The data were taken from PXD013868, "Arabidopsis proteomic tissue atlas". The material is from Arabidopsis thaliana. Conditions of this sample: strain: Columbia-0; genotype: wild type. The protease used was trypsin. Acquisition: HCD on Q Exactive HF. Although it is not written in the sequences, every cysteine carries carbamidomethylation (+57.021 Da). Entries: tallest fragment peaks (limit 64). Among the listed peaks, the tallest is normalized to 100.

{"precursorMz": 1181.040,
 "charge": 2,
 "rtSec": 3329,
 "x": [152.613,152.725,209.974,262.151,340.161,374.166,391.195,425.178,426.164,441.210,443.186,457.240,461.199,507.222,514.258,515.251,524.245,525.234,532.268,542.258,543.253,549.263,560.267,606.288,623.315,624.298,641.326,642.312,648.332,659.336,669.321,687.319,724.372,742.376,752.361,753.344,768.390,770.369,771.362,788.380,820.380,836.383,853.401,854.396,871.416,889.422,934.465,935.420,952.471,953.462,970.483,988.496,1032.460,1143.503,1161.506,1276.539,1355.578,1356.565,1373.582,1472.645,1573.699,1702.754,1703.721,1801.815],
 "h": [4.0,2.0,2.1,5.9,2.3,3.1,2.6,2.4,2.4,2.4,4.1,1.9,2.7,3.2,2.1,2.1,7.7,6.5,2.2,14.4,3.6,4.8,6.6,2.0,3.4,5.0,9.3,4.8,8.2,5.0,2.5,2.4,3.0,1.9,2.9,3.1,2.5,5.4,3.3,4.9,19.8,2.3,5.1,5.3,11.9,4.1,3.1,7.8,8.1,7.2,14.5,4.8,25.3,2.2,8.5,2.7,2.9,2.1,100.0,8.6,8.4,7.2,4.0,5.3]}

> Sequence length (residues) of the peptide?
It contains 23 residues.

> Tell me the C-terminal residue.
It is arginine (R).

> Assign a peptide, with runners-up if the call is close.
{"TTNGSVVETVPDEPN[Deamidated]GDVSAESR": 0.99}

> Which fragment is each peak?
{"262.151": "y2", "374.166": "b4", "391.195": "y3", "443.186": "b5-H2O", "461.199": "b5", "542.258": "b6-H2O", "549.263": "y5", "560.267": "b6", "641.326": "b7-H2O", "642.312": "b7-NH3", "648.332": "y6", "659.336": "b7", "770.369": "b8-H2O", "788.380": "b8", "820.380": "y8", "871.416": "b9-H2O", "889.422": "b9", "970.483": "b10-H2O", "988.496": "b10", "1032.460": "y10", "1143.503": "y11-H2O", "1161.506": "y11", "1276.539": "y12", "1355.578": "y13-H2O", "1356.565": "y13-NH3", "1373.582": "y13", "1472.645": "y14", "1573.699": "y15", "1702.754": "y16", "1801.815": "y17"}

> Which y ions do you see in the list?
y2, y3, y5, y6, y8, y10, y11, y12, y13, y14, y15, y16 and y17.

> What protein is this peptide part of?
Ribonuclease TUDOR 1 (TSN1, Q8VZG7), residues 228 to 250 (shared; other genes: 2).

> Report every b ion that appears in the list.
b4, b5, b6, b7, b8, b9 and b10.